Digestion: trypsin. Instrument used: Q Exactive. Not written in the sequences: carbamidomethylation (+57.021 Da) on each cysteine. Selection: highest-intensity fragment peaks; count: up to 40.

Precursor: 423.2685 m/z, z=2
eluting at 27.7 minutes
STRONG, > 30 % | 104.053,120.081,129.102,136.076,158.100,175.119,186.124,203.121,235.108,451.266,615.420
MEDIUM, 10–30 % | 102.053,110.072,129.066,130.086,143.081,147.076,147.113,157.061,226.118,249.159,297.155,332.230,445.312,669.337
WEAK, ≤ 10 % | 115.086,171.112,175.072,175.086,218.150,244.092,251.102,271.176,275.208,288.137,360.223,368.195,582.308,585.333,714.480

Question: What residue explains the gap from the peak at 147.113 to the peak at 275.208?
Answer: The step is 128.095; lysine (K) has residue mass 128.095 and matches it.

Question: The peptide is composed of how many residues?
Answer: 8 amino acid residues.

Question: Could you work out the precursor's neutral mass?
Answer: 844.522 Da [(m/z − 1.00728) × 2].

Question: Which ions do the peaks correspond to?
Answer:
  147.113 y_1+ +K
  275.208 y_2+ +K
  332.230 y_3+ +G
  445.312 y_4+ +I
  615.420 y_6+ +GL
  714.480 y_7+ +V
  288.137 b_3+ +MVG
  129.102 y_1-H2O+
  130.086 y_1-NH3+
  203.121 a_2+
  104.053 imm M

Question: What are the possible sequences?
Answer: MVGLIGKK (almost certain, 99%)